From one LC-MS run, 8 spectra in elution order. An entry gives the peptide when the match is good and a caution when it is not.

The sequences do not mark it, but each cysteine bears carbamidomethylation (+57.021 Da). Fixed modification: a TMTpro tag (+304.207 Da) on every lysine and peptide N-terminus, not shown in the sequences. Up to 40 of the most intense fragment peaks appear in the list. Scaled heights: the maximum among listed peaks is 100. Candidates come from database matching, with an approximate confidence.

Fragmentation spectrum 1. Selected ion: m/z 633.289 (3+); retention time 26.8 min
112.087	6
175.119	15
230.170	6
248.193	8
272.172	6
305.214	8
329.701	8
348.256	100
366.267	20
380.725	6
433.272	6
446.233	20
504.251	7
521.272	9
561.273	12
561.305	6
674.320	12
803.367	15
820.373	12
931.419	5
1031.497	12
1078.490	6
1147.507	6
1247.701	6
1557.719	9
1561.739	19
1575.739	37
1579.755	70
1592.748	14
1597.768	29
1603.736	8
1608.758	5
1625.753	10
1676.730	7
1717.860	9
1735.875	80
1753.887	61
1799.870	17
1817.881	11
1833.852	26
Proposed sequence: QRS[Phospho]FQESM[Oxidation]GQGSR [0.85]
Annotated peaks:
112.087	6	immonium R-NH3
175.119	15	y1
230.170	6	?
248.193	8	?
272.172	6	?
305.214	8	tag ion
329.701	8	b3-H3PO4++
348.256	100	?
366.267	20	?
380.725	6	?
433.272	6	b1
446.233	20	?
504.251	7	y5
521.272	9	?
561.273	12	?
561.305	6	?
674.320	12	y7-CH4SO
803.367	15	y8-CH4SO
820.373	12	?
931.419	5	y9-CH4SO
1031.497	12	b5
1078.490	6	y10-CH4SO
1147.507	6	?
1247.701	6	?
1557.719	9	?
1561.739	19	?
1575.739	37	?
1579.755	70	?
1592.748	14	?
1597.768	29	?
1603.736	8	?
1608.758	5	?
1625.753	10	b12-H3PO4
1676.730	7	?
1717.860	9	?
1735.875	80	?
1753.887	61	?
1799.870	17	?
1817.881	11	?
1833.852	26	?

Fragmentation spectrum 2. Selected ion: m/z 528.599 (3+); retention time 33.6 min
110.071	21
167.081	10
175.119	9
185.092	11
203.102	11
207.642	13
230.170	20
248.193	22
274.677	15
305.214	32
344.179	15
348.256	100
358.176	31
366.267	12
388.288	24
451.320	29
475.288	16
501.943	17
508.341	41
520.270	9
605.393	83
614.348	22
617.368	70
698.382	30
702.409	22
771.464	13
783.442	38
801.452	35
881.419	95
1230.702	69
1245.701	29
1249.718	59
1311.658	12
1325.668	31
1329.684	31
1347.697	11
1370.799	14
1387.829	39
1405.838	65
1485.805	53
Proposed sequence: SRS[Phospho]PS[Phospho]PGK [0.95]
Annotated peaks:
110.071	21	?
167.081	10	?
175.119	9	?
185.092	11	?
203.102	11	?
207.642	13	?
230.170	20	?
248.193	22	?
274.677	15	b2++
305.214	32	tag ion
344.179	15	?
348.256	100	?
358.176	31	b3++
366.267	12	?
388.288	24	?
451.320	29	y1
475.288	16	?
501.943	17	?
508.341	41	y2
520.270	9	?
605.393	83	y3
614.348	22	?
617.368	70	b3-H3PO4
698.382	30	?
702.409	22	?
771.464	13	y5-H3PO4
783.442	38	?
801.452	35	?
881.419	95	b5-H3PO4
1230.702	69	?
1245.701	29	?
1249.718	59	?
1311.658	12	?
1325.668	31	?
1329.684	31	?
1347.697	11	?
1370.799	14	?
1387.829	39	?
1405.838	65	?
1485.805	53	?

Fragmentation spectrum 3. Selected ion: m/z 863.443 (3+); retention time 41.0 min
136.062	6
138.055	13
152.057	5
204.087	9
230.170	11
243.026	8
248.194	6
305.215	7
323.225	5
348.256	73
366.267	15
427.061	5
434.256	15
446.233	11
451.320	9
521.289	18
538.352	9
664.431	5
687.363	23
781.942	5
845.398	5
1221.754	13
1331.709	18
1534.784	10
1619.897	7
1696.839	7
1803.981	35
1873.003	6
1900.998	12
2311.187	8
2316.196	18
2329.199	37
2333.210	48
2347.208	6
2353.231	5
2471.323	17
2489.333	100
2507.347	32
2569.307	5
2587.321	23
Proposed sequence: ESPS[Phospho]PSGPEDKNHSK [0.95]
Annotated peaks:
136.062	6	?
138.055	13	?
152.057	5	?
204.087	9	?
230.170	11	?
243.026	8	?
248.194	6	?
305.215	7	tag ion
323.225	5	?
348.256	73	?
366.267	15	?
427.061	5	?
434.256	15	b1
446.233	11	?
451.320	9	y1
521.289	18	b2
538.352	9	y2
664.431	5	?
687.363	23	b4-H3PO4
781.942	5	y8++
845.398	5	?
1221.754	13	y5
1331.709	18	?
1534.784	10	?
1619.897	7	y9
1696.839	7	?
1803.981	35	y11
1873.003	6	y12-H3PO4
1900.998	12	?
2311.187	8	?
2316.196	18	?
2329.199	37	?
2333.210	48	?
2347.208	6	?
2353.231	5	?
2471.323	17	?
2489.333	100	?
2507.347	32	?
2569.307	5	?
2587.321	23	?

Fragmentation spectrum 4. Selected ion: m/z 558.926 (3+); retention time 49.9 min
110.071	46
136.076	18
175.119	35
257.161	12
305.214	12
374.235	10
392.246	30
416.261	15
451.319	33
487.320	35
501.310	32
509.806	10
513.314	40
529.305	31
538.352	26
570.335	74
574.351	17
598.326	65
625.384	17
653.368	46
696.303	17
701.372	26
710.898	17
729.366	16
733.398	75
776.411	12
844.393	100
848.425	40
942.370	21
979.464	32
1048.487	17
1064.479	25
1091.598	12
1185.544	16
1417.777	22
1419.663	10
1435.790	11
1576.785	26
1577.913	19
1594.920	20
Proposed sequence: SHS[Phospho]MDYGPAVAR [0.99]
Annotated peaks:
110.071	46	immonium H
136.076	18	immonium Y
175.119	35	y1
257.161	12	y5++
305.214	12	tag ion
374.235	10	?
392.246	30	b1
416.261	15	y4
451.319	33	?
487.320	35	?
501.310	32	a2
509.806	10	?
513.314	40	y5
529.305	31	b2
538.352	26	?
570.335	74	y6
574.351	17	?
598.326	65	b3-H3PO4
625.384	17	?
653.368	46	?
696.303	17	b3
701.372	26	?
710.898	17	?
729.366	16	b4-H3PO4
733.398	75	y7
776.411	12	?
844.393	100	b5-H3PO4
848.425	40	y8
942.370	21	b5
979.464	32	y9
1048.487	17	y10-H3PO4
1064.479	25	b7-H3PO4
1091.598	12	?
1185.544	16	y11-H3PO4
1417.777	22	?
1419.663	10	?
1435.790	11	?
1576.785	26	?
1577.913	19	?
1594.920	20	?

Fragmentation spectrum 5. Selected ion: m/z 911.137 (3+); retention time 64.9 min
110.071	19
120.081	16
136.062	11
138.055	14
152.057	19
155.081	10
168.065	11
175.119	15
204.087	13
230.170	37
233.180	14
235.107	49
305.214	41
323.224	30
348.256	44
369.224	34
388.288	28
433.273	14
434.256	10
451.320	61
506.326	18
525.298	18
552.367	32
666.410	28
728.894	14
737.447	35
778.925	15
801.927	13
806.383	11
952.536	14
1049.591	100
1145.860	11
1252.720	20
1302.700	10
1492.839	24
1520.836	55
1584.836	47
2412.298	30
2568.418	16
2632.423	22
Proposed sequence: KS[Phospho]MSLDM[Oxidation]GQPSQANTK [0.70] / KSM[Oxidation]S[Phospho]LDMGQPSQANTK [0.20] / KS[Phospho]M[Oxidation]SLDMGQPSQANTK [0.05]
Too few site-determining ions to place the modification firmly.
Annotated peaks, assuming the first:
110.071	19	?
120.081	16	?
136.062	11	?
138.055	14	?
152.057	19	?
155.081	10	?
168.065	11	?
175.119	15	?
204.087	13	?
230.170	37	?
233.180	14	?
235.107	49	?
305.214	41	tag ion
323.224	30	?
348.256	44	?
369.224	34	y4++
388.288	28	?
433.273	14	?
434.256	10	?
451.320	61	y1
506.326	18	?
525.298	18	y7++
552.367	32	y2
666.410	28	y3
728.894	14	b8-H3PO4++
737.447	35	y4
778.925	15	?
801.927	13	?
806.383	11	?
952.536	14	y6
1049.591	100	y7
1145.860	11	?
1252.720	20	b6-H3PO4
1302.700	10	?
1492.839	24	?
1520.836	55	?
1584.836	47	b9-H3PO4
2412.298	30	?
2568.418	16	?
2632.423	22	?

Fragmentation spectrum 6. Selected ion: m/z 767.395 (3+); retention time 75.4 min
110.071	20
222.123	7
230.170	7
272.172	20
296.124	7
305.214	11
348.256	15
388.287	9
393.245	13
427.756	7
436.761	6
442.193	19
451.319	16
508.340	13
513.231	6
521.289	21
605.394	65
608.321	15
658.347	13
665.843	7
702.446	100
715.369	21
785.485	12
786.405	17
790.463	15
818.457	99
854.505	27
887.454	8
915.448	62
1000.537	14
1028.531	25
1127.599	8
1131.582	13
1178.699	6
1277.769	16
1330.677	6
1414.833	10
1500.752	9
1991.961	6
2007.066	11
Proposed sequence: TDSPLPSEQAST[Phospho]PPGK [0.98]
Annotated peaks:
110.071	20	?
222.123	7	?
230.170	7	?
272.172	20	?
296.124	7	?
305.214	11	tag ion
348.256	15	?
388.287	9	?
393.245	13	y5-H3PO4++
427.756	7	?
436.761	6	y6-H3PO4++
442.193	19	PSEQ internal
451.319	16	y1
508.340	13	y2
513.231	6	PSEQA internal
521.289	21	b2
605.394	65	y3
608.321	15	b3
658.347	13	?
665.843	7	?
702.446	100	y4
715.369	21	?
785.485	12	y5-H3PO4
786.405	17	?
790.463	15	a5
818.457	99	b5
854.505	27	?
887.454	8	?
915.448	62	?
1000.537	14	?
1028.531	25	?
1127.599	8	?
1131.582	13	b8
1178.699	6	?
1277.769	16	?
1330.677	6	b10
1414.833	10	?
1500.752	9	b12-H3PO4
1991.961	6	?
2007.066	11	?

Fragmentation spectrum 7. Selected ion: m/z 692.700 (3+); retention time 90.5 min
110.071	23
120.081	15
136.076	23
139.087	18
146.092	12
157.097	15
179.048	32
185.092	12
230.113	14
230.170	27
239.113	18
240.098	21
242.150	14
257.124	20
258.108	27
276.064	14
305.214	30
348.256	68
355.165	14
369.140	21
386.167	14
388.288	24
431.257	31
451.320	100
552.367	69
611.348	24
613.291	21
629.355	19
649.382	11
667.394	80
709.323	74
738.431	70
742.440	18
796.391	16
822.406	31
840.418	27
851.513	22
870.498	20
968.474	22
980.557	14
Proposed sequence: GS[Phospho]PTLQQELADTK [0.99]
Annotated peaks:
110.071	23	?
120.081	15	?
136.076	23	?
139.087	18	?
146.092	12	?
157.097	15	?
179.048	32	?
185.092	12	?
230.113	14	QE-CO internal
230.170	27	?
239.113	18	?
240.098	21	QE-H2O internal
242.150	14	LQ internal
257.124	20	QQ internal
258.108	27	QE internal
276.064	14	?
305.214	30	tag ion
348.256	68	?
355.165	14	?
369.140	21	?
386.167	14	QQE internal
388.288	24	?
431.257	31	b2-H3PO4
451.320	100	y1
552.367	69	y2
611.348	24	?
613.291	21	?
629.355	19	b4-H3PO4
649.382	11	y3-H2O
667.394	80	y3
709.323	74	b4-H2O
738.431	70	y4
742.440	18	b5-H3PO4
796.391	16	?
822.406	31	b5-H2O
840.418	27	b5
851.513	22	y5
870.498	20	b6-H3PO4
968.474	22	b6
980.557	14	y6

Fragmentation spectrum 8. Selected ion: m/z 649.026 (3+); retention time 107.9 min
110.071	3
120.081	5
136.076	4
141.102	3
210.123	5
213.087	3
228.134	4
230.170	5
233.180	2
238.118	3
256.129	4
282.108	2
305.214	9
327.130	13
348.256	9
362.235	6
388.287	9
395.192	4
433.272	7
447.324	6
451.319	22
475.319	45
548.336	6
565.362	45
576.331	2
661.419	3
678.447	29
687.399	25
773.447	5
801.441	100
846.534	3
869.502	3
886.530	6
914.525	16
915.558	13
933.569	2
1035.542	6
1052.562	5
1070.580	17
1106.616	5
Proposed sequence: GLPDNISS[Phospho]VLNK [0.65] / GLPDNIS[Phospho]SVLNK [0.35]
Too few site-determining ions to place the modification firmly.
Annotated peaks, assuming the first:
110.071	3	?
120.081	5	?
136.076	4	?
141.102	3	?
210.123	5	?
213.087	3	PD internal
228.134	4	NI internal
230.170	5	?
233.180	2	?
238.118	3	?
256.129	4	?
282.108	2	?
305.214	9	tag ion
327.130	13	PDN internal
348.256	9	?
362.235	6	b1
388.287	9	?
395.192	4	?
433.272	7	?
447.324	6	a2
451.319	22	y1
475.319	45	b2
548.336	6	y2-NH3
565.362	45	y2
576.331	2	?
661.419	3	y3-NH3
678.447	29	y3
687.399	25	b4
773.447	5	a5
801.441	100	b5
846.534	3	y5-H3PO4
869.502	3	?
886.530	6	a6
914.525	16	b6
915.558	13	?
933.569	2	y6-H3PO4
1035.542	6	?
1052.562	5	?
1070.580	17	b8-H3PO4
1106.616	5	?

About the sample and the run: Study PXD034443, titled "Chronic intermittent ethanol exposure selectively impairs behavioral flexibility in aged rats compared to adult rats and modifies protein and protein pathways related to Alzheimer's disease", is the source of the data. Species of origin: Rattus norvegicus. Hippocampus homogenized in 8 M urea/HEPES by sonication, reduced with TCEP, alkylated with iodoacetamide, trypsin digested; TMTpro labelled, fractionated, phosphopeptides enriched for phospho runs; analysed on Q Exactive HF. Digestion protease: trypsin. For these measurements the instrument was Q Exactive HF.